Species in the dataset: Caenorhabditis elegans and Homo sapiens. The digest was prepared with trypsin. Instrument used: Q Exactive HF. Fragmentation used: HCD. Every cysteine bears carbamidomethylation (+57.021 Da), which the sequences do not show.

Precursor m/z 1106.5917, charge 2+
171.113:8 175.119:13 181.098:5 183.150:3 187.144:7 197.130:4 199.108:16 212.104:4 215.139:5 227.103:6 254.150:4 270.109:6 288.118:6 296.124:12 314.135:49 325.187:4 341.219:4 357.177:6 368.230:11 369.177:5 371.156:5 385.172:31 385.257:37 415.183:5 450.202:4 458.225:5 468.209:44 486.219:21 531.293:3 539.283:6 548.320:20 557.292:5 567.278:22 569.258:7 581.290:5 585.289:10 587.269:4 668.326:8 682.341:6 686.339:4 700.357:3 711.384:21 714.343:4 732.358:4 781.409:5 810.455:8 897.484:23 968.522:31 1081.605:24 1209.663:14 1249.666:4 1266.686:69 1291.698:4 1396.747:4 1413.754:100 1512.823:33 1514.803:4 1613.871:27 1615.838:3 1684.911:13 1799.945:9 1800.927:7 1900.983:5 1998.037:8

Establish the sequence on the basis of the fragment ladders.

With a charge of 2+, the precursor at m/z 1106.5917 amounts to 2211.169 Da as a neutral molecule.

The y-ion series, read from the C-terminus, with a start of 19.018 (water plus a proton):
y1 175.119: +156.101 = R
y3 385.257: +210.138 = a gap that fits L/I + P (order open)
y4 548.320: +163.063 = Y
y5 711.384: +163.064 = Y
y6 810.455: +99.071 = V
y7 897.484: +87.029 = S
y8 968.522: +71.038 = A
y9 1081.605: +113.083 = L/I
y10 1209.663: +128.058 = Q
y11 1266.686: +57.023 = G
y12 1413.754: +147.068 = F
y13 1512.823: +99.069 = V
y14 1613.871: +101.048 = T
y15 1684.911: +71.040 = A
y16 1799.945: +115.034 = D
y17 1900.983: +101.038 = T
y18 1998.037: +97.054 = P
From the final y ion to the full peptide (MH+): 214.14 = a gap that fits L/I + T (order open)

b ladder from the N-terminus, baseline proton = 1.007:
b2 215.139: +214.132 = a gap that fits L/I + T (order open)
b 700.357: +485.218 = a gap that this step does not resolve

Putting the steps together: {214.132}PTDATVFGQLASVYY{210.138}R. This is not a full sequence. Leu and Ile weigh the same, so both are written L.

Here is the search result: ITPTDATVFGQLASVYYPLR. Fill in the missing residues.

Gap 214.132 -> IT (214.132)
Gap 210.138 -> PL (210.137)
Total: 2211.158 Da calculated, 2211.169 Da from the precursor.

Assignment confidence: 99%
Interpreted peaks:
171.113,int TP-28
175.119,y1
181.098,int TP-18
187.144,a2
197.130,b2-18
199.108,int TP
215.139,b2
270.109,int TDA-18
288.118,int TDA
296.124,int PTD-18
314.135,int PTD
368.230,y3-17
385.172,int PTDA
385.257,y3
415.183,int TPTD
486.219,int PTDAT
531.293,y4-17
548.320,y4
581.290,b6-18
585.289,int PTDATV
682.341,b7-18
700.357,b7
711.384,y5
781.409,b8-18
810.455,y6
897.484,y7
968.522,y8
1081.605,y9
1209.663,y10
1249.666,y11-17
1266.686,y11
1413.754,y12
1512.823,y13
1613.871,y14
1684.911,y15
1799.945,y16
1900.983,y17
1998.037,y18